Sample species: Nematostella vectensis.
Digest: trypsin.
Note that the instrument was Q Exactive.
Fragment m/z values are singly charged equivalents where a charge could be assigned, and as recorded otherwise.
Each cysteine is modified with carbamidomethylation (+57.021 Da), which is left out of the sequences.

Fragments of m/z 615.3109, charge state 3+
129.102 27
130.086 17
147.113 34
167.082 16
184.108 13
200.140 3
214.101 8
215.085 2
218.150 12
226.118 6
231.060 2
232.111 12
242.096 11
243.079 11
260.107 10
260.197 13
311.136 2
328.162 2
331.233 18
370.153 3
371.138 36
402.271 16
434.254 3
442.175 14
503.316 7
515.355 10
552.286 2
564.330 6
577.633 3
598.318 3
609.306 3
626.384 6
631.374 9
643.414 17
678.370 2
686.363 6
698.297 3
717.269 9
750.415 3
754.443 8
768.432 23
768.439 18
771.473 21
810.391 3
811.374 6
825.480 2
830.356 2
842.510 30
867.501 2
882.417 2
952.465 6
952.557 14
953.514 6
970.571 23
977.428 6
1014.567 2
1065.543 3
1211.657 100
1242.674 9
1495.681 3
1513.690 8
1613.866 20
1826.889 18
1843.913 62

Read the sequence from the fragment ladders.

The precursor is at m/z 615.3109, its charge is 3+, and its neutral mass is 1842.911 Da.

With water plus a proton (19.018) as the starting point, the y ladder from the C-terminus reads:
y1 147.113: +128.095 = K
y2 218.150: +71.037 = A
y3 331.233: +113.083 = L/I
y4 402.271: +71.038 = A
y5 503.316: +101.045 = T
y6 631.374: +128.058 = Q
y7 768.439: +137.065 = H
y8 867.501: +99.062 = V
y9 1014.567: +147.066 = F
y11 1242.674: +228.107 = a gap that fits D + L/I, or E + V, or M + P (order open)
y 1613.866: +371.192 = a stretch of undetermined residues
From the last y ion to the whole peptide (MH+): 230.05 = maybe D + D

b ladder (N-terminus first), start = proton (1.007):
b2 231.060: +230.053 = maybe D + D
b 717.269: +486.209 = a stretch of undetermined residues
b 830.356: +113.087 = L/I
b 977.428: +147.072 = F
b 1513.690: +536.262 = a stretch of undetermined residues
Spacing between the final b ion and MH+ minus water: 312.22 = maybe R + R

Joining the ladders at b 717.269 and y 1242.674: 115.02 = D

Sequence with mass gaps: {230.053}{371.192}DLFVHQTALAK. Each L may be isoleucine.

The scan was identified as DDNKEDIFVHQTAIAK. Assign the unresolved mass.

Gap 230.053 -> DD (230.054)
Gap 371.192 -> NKE (371.180)
Whole peptide: calculated 1842.911 Da, measured 1842.911.

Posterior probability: 99%
Matched peaks: 1843.91 prec, 147.11 y1, 129.10 y1-18, 1613.87 y14, 331.23 y3, 768.44 y7, 130.09 y1-17, 402.27 y4, 218.15 y2, 631.37 y6, 717.27 b6, 1242.67 y11, 1513.69 b13, 503.32 y5, 564.33 y10^2+, 977.43 b8, 686.36 y12^2+, 1495.68 b13-18, 434.25 y8^2+, 609.31 prec-18^3+, 200.14 y2-18, 750.42 y13^2+, 1014.57 y9, 830.36 b7, 867.50 y8, 231.06 b2